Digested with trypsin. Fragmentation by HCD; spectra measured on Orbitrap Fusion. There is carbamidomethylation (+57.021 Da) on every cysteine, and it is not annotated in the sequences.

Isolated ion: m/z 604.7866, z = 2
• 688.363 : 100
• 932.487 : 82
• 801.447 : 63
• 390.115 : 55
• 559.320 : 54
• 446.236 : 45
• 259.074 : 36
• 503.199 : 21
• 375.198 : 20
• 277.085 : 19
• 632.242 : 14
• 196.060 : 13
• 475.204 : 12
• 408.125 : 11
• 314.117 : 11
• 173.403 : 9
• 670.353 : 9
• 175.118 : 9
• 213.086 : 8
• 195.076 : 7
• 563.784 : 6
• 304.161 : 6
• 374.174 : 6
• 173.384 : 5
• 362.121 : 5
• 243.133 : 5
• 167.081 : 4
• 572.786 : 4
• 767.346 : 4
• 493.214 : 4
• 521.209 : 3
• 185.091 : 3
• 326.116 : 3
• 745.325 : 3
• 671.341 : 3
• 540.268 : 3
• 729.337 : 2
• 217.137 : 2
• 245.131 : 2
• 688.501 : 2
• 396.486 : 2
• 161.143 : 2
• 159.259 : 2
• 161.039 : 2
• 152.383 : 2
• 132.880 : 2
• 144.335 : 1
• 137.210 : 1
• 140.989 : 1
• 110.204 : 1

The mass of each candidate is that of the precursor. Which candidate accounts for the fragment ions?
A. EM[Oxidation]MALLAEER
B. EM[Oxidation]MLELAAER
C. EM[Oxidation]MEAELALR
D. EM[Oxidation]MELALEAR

B, sequence EM[Oxidation]MLELAAER. A count of matched b and y ions gives 7 for A, 12 for B, 6 for C and 8 for D.

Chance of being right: 99%
Peak annotations:
- 175.12: y1
- 213.09: b2-CH4SO
- 217.14: internal ML-CO
- 243.13: internal LE
- 245.13: internal ML
- 259.07: b2-H2O
- 277.09: b2
- 304.16: y2
- 374.17: internal MLE
- 375.20: y3
- 390.12: b3-H2O
- 408.13: b3
- 446.24: y4
- 493.21: a4
- 503.20: b4-H2O
- 521.21: b4
- 540.27: y9^2
- 559.32: y5
- 572.79: precursor-CH4SO^2
- 632.24: b5-H2O
- 670.35: y6-H2O
- 671.34: y6-NH3
- 688.36: y6
- 745.33: b6-H2O
- 801.45: y7
- 932.49: y8